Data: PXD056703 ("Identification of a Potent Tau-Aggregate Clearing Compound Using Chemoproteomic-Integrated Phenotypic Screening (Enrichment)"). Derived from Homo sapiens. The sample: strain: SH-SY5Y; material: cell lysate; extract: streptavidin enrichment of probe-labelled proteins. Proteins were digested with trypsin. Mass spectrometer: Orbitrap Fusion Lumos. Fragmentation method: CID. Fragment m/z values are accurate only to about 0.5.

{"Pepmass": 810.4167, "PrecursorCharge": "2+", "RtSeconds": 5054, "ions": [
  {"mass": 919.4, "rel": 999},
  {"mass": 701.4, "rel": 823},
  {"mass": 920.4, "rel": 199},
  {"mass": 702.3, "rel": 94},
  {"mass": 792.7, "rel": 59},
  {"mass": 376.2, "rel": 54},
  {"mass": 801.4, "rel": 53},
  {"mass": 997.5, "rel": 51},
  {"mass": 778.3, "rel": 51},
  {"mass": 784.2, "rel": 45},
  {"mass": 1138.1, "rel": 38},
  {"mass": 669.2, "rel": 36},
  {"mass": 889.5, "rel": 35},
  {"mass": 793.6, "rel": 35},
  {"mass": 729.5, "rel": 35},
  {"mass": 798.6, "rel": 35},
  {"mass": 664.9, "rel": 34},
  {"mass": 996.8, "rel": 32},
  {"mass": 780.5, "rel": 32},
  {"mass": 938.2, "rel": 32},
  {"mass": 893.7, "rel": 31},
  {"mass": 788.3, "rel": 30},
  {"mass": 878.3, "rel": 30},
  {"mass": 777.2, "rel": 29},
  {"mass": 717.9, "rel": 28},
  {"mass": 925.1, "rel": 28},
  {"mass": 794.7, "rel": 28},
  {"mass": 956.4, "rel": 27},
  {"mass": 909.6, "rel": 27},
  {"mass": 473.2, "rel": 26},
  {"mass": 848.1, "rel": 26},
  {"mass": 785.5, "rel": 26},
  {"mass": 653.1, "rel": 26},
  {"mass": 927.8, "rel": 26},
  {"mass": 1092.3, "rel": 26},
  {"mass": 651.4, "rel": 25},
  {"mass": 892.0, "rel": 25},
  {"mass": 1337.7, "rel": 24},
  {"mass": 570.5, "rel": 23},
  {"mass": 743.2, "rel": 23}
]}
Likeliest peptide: (tmt)-AATLDPGYYTYR (80%)
Precursor neutral mass: 1618.819 Da
Peaks accounted for: 473.2: b3; 701.4: b5; 702.3: b5 M+1; 780.5: b6-H2O; 798.6: b6; 801.4: prec-H2O++; 919.4: y7; 920.4: y7 M+1